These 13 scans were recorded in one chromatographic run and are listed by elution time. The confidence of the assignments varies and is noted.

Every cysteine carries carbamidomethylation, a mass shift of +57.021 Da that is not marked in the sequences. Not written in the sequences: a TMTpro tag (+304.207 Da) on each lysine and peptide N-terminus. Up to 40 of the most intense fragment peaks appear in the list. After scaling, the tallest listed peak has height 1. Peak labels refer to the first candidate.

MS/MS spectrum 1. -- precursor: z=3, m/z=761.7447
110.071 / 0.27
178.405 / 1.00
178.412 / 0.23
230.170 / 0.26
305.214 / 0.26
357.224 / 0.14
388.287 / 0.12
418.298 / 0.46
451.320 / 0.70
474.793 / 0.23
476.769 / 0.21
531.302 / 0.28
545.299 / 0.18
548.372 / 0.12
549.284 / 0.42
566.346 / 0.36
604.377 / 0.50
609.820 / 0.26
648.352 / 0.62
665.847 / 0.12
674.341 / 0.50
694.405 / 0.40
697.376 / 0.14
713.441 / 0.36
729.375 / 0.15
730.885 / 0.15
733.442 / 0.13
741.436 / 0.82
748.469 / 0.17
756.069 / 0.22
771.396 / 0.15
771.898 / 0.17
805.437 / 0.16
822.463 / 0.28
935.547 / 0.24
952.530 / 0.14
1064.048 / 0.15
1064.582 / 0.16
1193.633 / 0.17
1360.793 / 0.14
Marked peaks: 110.07 [imm H], 305.21 [cleaved tag], 418.30 [b1+], 451.32 [y1+], 476.77 [b5++], 545.30 [b6++], 566.35 [y2+], 604.38 [b2+], 609.82 [b7++], 665.85 [y8++], 674.34 [b8++], 694.41 [y3+], 713.44 [a3+], 730.89 [b9++], 741.44 [b3+], 771.40 [y10++], 771.90 [y10++ 13C], 805.44 [y4-NH3+], 822.46 [y4+], 935.55 [y5+], 952.53 [b5+], 1064.58 [y6+], 1193.63 [y7+]
Best match: LWHPNHEELQQDK as its M+1 isotope, 0.99
PTMs: only the fixed ones
Calculated monoisotopic mass: 2281.2101 Da
Cleavages seen: 11 of 12
Species: Homo sapiens
Precursor neutral mass: 2282.212 Da (M+1 peak)

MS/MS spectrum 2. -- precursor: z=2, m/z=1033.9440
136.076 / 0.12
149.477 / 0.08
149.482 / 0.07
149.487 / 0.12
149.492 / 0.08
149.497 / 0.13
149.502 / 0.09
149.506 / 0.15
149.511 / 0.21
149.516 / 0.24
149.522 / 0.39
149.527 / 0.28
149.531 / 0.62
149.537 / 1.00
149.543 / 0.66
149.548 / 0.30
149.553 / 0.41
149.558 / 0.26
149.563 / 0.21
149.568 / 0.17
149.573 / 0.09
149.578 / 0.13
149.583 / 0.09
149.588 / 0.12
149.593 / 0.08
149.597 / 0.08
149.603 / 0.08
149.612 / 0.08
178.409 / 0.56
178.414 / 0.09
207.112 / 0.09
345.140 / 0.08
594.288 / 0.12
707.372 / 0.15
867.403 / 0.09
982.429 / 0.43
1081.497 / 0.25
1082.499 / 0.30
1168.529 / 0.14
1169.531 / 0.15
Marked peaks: 136.08 [imm Y], 594.29 [b2+], 707.37 [b3+], 867.40 [b4+], 982.43 [b5+], 1081.50 [b6+], 1082.50 [b6+ 13C], 1168.53 [b7+], 1169.53 [b7+ 13C]
Best match: CELCDVSCTGADAYAA, 0.90
PTMs: only the fixed ones
Calculated monoisotopic mass: 2065.8716 Da
Cleavages seen: 6 of 15
Species: Homo sapiens
Precursor neutral mass: 2065.873 Da

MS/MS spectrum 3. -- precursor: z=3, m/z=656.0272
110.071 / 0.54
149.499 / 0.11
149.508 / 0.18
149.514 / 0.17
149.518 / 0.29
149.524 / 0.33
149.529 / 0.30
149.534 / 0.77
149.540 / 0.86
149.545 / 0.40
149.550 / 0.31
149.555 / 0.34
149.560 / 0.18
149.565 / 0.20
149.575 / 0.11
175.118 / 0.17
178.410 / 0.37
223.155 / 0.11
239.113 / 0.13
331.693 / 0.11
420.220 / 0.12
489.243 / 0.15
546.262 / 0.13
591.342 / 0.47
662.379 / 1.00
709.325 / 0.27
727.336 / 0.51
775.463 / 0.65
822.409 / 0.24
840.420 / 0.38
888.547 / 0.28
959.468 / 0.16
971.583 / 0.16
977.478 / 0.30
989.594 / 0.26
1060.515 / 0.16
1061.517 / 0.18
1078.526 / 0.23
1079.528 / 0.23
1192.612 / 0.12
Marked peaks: -
Best match: unidentified
Precursor neutral mass: 1965.060 Da

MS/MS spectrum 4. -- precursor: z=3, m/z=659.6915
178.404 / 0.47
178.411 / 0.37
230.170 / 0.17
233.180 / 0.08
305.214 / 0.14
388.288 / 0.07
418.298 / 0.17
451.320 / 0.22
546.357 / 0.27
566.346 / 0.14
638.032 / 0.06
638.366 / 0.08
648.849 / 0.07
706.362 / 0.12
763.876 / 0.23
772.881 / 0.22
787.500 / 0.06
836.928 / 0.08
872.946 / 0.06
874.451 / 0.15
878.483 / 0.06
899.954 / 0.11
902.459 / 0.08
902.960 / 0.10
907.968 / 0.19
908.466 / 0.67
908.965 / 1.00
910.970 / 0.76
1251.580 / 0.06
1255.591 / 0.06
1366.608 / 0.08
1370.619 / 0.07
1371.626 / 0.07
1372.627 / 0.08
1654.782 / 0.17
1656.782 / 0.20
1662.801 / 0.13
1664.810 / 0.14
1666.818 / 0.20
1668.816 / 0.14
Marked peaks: 305.21 [cleaved tag], 418.30 [b1+], 451.32 [y1+], 546.36 [b2+], 566.35 [y2+], 787.50 [b4+]
Best match: LQIQCVVEDDK with a sodium ion in place of a proton (+21.982 Da); the site is not settled, 0.40
Precursor neutral mass: 1976.053 Da

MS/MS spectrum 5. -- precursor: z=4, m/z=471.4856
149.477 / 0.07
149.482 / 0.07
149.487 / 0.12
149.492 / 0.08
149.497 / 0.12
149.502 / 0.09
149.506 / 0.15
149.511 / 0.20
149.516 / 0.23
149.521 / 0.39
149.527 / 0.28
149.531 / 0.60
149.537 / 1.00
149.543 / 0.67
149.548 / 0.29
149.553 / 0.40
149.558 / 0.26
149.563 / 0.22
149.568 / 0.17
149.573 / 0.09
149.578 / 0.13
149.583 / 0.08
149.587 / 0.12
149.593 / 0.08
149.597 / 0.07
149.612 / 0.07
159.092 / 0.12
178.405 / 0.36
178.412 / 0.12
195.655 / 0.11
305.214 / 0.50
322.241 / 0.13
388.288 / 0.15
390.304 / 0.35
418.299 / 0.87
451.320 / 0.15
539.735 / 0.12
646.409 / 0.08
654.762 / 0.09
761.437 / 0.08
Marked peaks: 159.09 [imm W], 305.21 [cleaved tag], 390.30 [a1+], 418.30 [b1+], 451.32 [y1+], 646.41 [b3+], 761.44 [b4+]
Best match: ILDDWGETCK + a calcium ion in place of two protons (+37.947 Da) (site open), 0.35
Precursor neutral mass: 1881.913 Da

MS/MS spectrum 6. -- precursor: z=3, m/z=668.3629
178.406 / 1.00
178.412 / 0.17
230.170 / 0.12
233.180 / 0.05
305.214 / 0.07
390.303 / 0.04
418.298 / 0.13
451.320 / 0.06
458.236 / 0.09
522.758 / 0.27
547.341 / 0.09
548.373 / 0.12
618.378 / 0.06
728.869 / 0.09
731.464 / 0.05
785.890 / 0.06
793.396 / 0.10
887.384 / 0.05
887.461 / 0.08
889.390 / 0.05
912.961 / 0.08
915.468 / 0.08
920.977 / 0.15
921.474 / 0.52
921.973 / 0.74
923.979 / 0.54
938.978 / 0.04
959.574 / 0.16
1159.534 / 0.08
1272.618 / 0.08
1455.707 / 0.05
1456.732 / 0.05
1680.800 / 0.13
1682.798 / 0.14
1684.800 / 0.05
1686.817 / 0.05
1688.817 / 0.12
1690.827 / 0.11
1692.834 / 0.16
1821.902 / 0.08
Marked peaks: -
Best match: unknown
Precursor neutral mass: 2002.067 Da

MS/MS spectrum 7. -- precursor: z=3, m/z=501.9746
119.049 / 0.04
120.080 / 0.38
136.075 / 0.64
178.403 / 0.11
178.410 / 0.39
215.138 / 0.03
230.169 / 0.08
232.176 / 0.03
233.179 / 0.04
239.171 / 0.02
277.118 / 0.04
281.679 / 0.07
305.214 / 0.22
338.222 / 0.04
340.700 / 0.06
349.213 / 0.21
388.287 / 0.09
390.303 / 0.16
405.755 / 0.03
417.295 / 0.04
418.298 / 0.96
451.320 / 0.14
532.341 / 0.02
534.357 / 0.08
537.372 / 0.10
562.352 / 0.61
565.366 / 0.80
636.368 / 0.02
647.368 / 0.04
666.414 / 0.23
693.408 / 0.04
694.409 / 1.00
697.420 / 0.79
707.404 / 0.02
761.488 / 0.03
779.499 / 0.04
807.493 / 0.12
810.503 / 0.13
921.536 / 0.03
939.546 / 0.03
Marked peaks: 120.08 [imm F], 136.08 [imm Y], 277.12 [internal FE], 305.21 [cleaved tag], 340.70 [y3-NH3++], 349.21 [y3++], 390.30 [a1+], 405.76 [y4++], 418.30 [b1+], 451.32 [y1+], 534.36 [y2+], 537.37 [a2+], 565.37 [b2+], 666.41 [a3+], 694.41 [b3+], 697.42 [y3+], 779.50 [a4+], 807.49 [b4+], 810.50 [y4+], 921.54 [y5-H2O+], 939.55 [y5+]
Best match: LFELYT[Dehydrated]K, 0.90
PTMs: dehydration on T6
Calculated monoisotopic mass: 1502.8994 Da
Cleavages seen: 6 of 6
Species: Homo sapiens
Precursor neutral mass: 1502.902 Da

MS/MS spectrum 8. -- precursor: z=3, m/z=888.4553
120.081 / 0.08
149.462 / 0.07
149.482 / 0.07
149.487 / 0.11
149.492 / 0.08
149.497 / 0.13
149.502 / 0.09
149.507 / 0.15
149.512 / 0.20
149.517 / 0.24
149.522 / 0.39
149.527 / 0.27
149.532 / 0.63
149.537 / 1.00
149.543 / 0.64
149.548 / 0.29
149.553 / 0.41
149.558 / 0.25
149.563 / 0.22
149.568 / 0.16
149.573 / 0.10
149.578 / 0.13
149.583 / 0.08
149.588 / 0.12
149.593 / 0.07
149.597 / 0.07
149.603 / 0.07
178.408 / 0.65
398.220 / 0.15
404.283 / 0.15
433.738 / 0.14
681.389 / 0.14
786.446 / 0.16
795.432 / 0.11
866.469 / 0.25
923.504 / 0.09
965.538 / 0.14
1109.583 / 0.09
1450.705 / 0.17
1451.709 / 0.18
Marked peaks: 120.08 [imm F], 404.28 [b1+], 681.39 [b3+], 786.45 [y7+], 795.43 [b4+], 866.47 [b5+], 923.50 [y8+], 965.54 [b6+], 1109.58 [y9+], 1450.71 [y12+], 1451.71 [y12+ 13C]
Best match: VYNNAVFTPEDWHGIQEIAR, 0.90
PTMs: only the fixed ones
Calculated monoisotopic mass: 2662.3464 Da
Cleavages seen: 9 of 19
Species: Homo sapiens
Precursor neutral mass: 2662.344 Da

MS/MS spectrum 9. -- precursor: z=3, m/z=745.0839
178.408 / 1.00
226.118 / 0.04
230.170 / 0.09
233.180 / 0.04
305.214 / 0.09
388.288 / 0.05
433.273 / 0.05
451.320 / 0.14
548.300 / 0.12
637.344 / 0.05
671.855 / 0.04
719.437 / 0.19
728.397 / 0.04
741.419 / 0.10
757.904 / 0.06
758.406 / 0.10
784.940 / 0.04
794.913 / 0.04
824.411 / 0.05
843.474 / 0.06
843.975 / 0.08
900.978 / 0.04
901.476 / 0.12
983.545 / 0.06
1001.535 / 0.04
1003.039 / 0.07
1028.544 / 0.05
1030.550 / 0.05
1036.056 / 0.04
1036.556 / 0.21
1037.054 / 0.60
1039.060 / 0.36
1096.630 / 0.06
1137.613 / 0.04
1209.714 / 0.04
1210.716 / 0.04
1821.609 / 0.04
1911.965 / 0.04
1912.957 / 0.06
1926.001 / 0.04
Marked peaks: 305.21 [cleaved tag], 433.27 [b1+], 451.32 [y1+], 548.30 [b2+], 719.44 [y4+], 824.41 [b4+], 843.47 [y12++], 843.98 [y12++ 13C], 983.55 [y6+], 1096.63 [y7+], 1137.61 [b7+], 1209.71 [y8+], 1210.72 [y8+ 13C]
Best match: QDFETVLLLEPGNK plus a sodium ion in place of a proton (+21.982 Da), site not determined, 0.90
Species: Homo sapiens
Precursor neutral mass: 2232.230 Da

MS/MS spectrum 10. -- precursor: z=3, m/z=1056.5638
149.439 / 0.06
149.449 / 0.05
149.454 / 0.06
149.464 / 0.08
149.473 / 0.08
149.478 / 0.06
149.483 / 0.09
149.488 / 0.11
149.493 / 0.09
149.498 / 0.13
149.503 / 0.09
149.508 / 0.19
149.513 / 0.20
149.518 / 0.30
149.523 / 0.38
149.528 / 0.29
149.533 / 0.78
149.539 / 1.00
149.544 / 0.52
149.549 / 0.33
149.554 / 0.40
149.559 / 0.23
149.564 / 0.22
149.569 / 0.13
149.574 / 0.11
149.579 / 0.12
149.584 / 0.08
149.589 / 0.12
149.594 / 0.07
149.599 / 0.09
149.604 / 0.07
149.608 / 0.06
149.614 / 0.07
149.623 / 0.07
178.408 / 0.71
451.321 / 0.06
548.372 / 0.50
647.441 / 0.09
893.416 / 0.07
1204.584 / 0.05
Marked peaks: 451.32 [y1+], 548.37 [y2+], 647.44 [y3+], 893.42 [b5+]
Best match: EESQDTLTHSSPSFNLDTLLVPK as its M+1 isotope, 0.55; else ESKGCIYLDACIDVVQCPK, 0.10
Precursor neutral mass: 3166.670 Da (M+1 peak)

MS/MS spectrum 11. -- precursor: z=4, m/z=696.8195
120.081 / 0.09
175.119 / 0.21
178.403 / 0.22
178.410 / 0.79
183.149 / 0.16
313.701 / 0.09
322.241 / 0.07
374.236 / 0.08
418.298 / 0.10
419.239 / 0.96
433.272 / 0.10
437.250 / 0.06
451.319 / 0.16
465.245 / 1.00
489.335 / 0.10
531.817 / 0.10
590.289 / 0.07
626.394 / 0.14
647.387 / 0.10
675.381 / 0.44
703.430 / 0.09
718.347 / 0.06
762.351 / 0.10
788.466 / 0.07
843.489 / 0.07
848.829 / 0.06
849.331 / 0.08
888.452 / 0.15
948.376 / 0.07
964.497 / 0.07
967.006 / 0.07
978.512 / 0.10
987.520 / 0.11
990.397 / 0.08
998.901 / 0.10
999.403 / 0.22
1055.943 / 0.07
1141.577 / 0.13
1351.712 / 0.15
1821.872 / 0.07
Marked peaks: 120.08 [imm F], 175.12 [y1+], 419.24 [y3+], 437.25 [a1+], 465.25 [b1+], 647.39 [a3+], 675.38 [b3+], 762.35 [y7+], 788.47 [b4+], 848.83 [y14++], 849.33 [y14++ 13C], 948.38 [y16++], 990.40 [y17-NH3++], 998.90 [y17++], 999.40 [y17++ 13C]
Best match: CPLLTAQFFEQSEEGGNDPFR and a calcium ion in place of two protons (+37.947 Da), position not fixed by the fragments, 0.40
Precursor neutral mass: 2783.249 Da

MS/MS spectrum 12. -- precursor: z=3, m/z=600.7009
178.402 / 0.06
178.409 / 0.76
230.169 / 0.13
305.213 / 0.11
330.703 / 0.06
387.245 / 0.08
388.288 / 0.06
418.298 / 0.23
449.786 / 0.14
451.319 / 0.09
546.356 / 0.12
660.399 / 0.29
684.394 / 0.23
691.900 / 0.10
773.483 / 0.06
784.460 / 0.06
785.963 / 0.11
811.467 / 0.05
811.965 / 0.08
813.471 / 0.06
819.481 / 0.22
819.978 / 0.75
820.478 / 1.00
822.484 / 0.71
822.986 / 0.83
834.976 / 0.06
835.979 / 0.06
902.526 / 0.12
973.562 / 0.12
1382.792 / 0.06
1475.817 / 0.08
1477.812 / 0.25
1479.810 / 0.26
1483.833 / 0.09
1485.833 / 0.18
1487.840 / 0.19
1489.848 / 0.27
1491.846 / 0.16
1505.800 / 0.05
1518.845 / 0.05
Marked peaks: -
Best match: unknown
Precursor neutral mass: 1799.081 Da

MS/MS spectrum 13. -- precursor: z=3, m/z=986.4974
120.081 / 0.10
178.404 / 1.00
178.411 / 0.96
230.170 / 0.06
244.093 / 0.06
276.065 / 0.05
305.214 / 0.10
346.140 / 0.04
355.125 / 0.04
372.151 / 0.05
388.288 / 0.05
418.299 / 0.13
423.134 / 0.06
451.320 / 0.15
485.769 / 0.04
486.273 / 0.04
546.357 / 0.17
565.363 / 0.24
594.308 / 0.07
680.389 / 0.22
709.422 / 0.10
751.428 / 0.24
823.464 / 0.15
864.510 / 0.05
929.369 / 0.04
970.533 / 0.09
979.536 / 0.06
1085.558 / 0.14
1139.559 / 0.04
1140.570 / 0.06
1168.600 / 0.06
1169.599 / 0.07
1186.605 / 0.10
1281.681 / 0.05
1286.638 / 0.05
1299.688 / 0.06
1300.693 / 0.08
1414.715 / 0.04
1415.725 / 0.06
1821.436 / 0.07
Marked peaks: 120.08 [imm F], 244.09 [internal DQ], 276.07 [internal CD], 305.21 [cleaved tag], 372.15 [internal DQQ], 418.30 [b1+], 423.13 [internal FCD], 451.32 [y1+], 546.36 [b2+], 565.36 [y2+], 680.39 [y3+], 709.42 [b3+], 751.43 [y4+], 823.46 [b4+], 864.51 [y5+], 970.53 [b5+], 979.54 [y6+], 1085.56 [b6+], 1139.56 [y7+], 1140.57 [y7+ 13C], 1168.60 [b7-H2O+], 1169.60 [b7-H2O+ 13C], 1186.61 [b7+], 1281.68 [b8-H2O+], 1286.64 [y8+], 1299.69 [b8+], 1300.69 [b8+ 13C], 1414.72 [b9+], 1415.73 [b9+ 13C]
Best match: LQYNFDTIDQQFCDLADNK as its M+1 isotope, 0.98
PTMs: only the fixed ones
Calculated monoisotopic mass: 2955.4570 Da
Cleavages seen: 17 of 18
Species: Homo sapiens
Precursor neutral mass: 2956.470 Da (M+1 peak)

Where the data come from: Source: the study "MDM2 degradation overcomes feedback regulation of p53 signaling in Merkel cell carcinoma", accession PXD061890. The sample originates from Homo sapiens. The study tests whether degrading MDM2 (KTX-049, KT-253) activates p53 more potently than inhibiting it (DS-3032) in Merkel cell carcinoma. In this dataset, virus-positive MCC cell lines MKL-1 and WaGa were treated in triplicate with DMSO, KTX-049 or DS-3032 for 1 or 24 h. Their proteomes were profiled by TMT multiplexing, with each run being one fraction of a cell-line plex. Enzyme used for proteolysis: trypsin. Fragment spectra were generated by HCD and measured on Orbitrap Fusion Lumos.